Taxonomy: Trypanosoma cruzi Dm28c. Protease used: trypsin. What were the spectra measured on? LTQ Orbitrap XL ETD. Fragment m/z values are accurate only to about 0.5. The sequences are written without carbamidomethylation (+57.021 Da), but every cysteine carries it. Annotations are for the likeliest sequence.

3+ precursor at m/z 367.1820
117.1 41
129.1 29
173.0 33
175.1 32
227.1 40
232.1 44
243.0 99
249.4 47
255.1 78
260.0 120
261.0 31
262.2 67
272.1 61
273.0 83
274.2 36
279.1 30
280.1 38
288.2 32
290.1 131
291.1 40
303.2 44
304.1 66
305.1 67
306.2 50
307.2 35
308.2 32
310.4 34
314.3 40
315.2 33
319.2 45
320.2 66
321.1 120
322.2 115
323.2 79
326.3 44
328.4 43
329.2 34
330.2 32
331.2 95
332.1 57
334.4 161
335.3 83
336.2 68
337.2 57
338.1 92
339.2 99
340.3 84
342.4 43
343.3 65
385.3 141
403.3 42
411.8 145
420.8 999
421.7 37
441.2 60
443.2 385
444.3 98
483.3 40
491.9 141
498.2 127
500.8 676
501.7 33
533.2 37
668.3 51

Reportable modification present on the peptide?
No, nothing to report.

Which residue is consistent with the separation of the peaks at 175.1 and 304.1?
Subtraction gives 129.0, which matches the residue mass of glutamate (E) (129.0).

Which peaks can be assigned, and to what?
y1 = 175.1; a2 = 232.1; b2 = 260.0; a3 = 303.2; y2 = 304.1; b7-H2O 2+ = 321.1; b3 = 331.2; y9 3+ or y6 2+ = 334.4; y7 2+ = 385.3; y8-H2O 2+ = 411.8; y8 2+ = 420.8; y3 = 441.2; y9-H2O 2+ = 491.9; y4 = 498.2; y9 2+ = 500.8; y6 = 668.3

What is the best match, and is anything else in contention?
VCATGLGHER, probability 99%